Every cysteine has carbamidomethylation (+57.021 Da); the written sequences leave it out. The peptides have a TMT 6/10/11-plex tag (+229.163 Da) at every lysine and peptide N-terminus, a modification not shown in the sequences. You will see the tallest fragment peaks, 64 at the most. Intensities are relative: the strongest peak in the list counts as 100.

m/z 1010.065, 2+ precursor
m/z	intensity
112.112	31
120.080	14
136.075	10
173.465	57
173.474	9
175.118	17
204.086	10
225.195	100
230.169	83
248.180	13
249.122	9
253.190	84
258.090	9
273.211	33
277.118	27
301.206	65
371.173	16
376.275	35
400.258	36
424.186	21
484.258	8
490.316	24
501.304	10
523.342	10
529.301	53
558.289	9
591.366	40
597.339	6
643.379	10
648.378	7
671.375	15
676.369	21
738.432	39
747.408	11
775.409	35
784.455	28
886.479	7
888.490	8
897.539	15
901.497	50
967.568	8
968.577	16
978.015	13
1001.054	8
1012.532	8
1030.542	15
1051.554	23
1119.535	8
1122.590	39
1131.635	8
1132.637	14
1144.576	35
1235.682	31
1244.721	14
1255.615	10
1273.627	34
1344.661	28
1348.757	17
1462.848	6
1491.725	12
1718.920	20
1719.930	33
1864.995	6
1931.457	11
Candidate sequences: {"APCLLLAYLPVGAFER": "99%"}
Modified residues: only the fixed ones; Formula: C92[13C]4H152N21[15N]O23S; Bonds covered: 9 of 15; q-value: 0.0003; Neutral mass: 2018.115 Da; Residues the ladder does not order: P2-C3, P10-E15
Explained peaks:
* 120.08 = imm. F
* 136.08 = imm. Y
* 175.12 = y1
* 230.17 = tag ion
* 273.21 = a1
* 301.21 = b1
* 371.17 = int(PCL)
* 484.26 = int(PCLL)
* 558.29 = b3
* 597.34 = int(PCLLL)
* 643.38 = a4
* 671.38 = b4
* 775.41 = y7
* 784.46 = b5
* 888.49 = y8
* 897.54 = b6
* 968.58 = b7
* 1001.05 = precursor-H2O++
* 1051.55 = y9
* 1122.59 = y10
* 1131.64 = b8
* 1235.68 = y11
* 1244.72 = b9
* 1348.76 = y12
* 1718.92 = y15
* 1719.93 = y15 isotope

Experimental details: organism=Thermochaetoides thermophila. Sample details: strain: CGMCC 3.17990; material: mycelium; medium: CCM medium; time: 3 days growth; temperature: 30, 50 and 55 °C mixed in one TMT set; fraction: 18. Protein digestion was performed with trypsin. The peptide ions were fragmented by HCD; the mass spectrometer was Q Exactive Plus.